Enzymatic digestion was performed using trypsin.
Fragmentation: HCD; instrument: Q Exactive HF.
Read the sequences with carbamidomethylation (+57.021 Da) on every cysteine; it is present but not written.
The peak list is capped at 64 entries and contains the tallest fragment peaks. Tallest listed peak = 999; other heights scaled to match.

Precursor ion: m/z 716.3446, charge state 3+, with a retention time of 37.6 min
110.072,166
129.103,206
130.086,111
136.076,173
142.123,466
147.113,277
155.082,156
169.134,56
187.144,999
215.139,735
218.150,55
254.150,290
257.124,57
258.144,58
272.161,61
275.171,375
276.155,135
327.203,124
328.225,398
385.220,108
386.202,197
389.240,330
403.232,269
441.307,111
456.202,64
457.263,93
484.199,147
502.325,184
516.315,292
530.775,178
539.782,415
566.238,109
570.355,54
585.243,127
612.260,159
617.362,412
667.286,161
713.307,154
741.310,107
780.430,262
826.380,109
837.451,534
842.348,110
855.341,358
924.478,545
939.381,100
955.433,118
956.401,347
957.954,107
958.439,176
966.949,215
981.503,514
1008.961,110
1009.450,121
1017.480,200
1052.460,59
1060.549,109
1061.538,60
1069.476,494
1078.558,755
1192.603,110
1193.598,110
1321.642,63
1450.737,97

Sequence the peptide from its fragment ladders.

The 3+ precursor ion, m/z 716.3446, has neutral mass 2146.012 Da.

y ladder, read from the C-terminal end, beginning with water plus a proton (19.018):
y1 147.113: +128.095 = K
y2 218.150: +71.037 = A
y3 275.171: +57.021 = G
y4 403.232: +128.061 = Q
y5 516.315: +113.083 = L/I
y6 617.362: +101.047 = T
y7 780.430: +163.068 = Y
y8 837.451: +57.021 = G
y9 924.478: +87.027 = S
y10 981.503: +57.025 = G
y11 1078.558: +97.055 = P
y12 1192.603: +114.045 = N
y13 1321.642: +129.039 = E
Going from the last y ion to the whole peptide (MH+): 825.38 = residues left unassigned

Reading from the N-terminal end, the b series starts at a proton (1.007):
b2 215.139: +214.132 = tentatively L/I + T, order unknown
b3 272.161: +57.022 = G
b? 826.380: +554.219 = residues left unassigned
b? 955.433: +129.053 = E
b? 1069.476: +114.043 = N

That gives [gap 214.132]G[gap 554.219]ENPGSGYTLQGAK; these steps do not settle the rest. Mass does not tell L from I, so L stands for either.

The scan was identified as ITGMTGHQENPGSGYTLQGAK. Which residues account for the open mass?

214.132 = IT (calculated 214.132)
554.219 = MTGHQ (calculated 554.227)
Peptide mass: 2146.011 Da (calculated).

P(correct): 0.99
Fragment ions:
m/z 147.113: y_1+
m/z 218.150: y_2+
m/z 275.171: y_3+
m/z 403.232: y_4+
m/z 516.315: y_5+
m/z 617.362: y_6+
m/z 780.430: y_7+
m/z 837.451: y_8+
m/z 924.478: y_9+
m/z 981.503: y_10+
m/z 1078.558: y_11+
m/z 539.782: y_11++
m/z 1192.603: y_12+
m/z 1321.642: y_13+
m/z 966.949: y_19++
m/z 1017.480: y_20++
m/z 215.139: b_2+
m/z 272.161: b_3+
m/z 826.380: b_8+
m/z 955.433: b_9+
m/z 1069.476: b_10+
m/z 129.103: y_1-H2O+
m/z 130.086: y_1-NH3+
m/z 258.144: y_3-NH3+
m/z 385.220: y_4-H2O+
m/z 386.202: y_4-NH3+
m/z 1060.549: y_11-H2O+
m/z 1061.538: y_11-NH3+
m/z 530.775: y_11-H2O++
m/z 957.954: y_19-H2O++
m/z 958.439: y_19-NH3++
m/z 1008.961: y_20-NH3++
m/z 254.150: b_3-H2O+
m/z 1052.460: b_10-NH3+
m/z 187.144: a_2+
m/z 155.082: internal PG
m/z 257.124: internal QGA
m/z 110.072: H immonium
m/z 136.076: Y immonium
m/z 1193.598: y_12+ M+1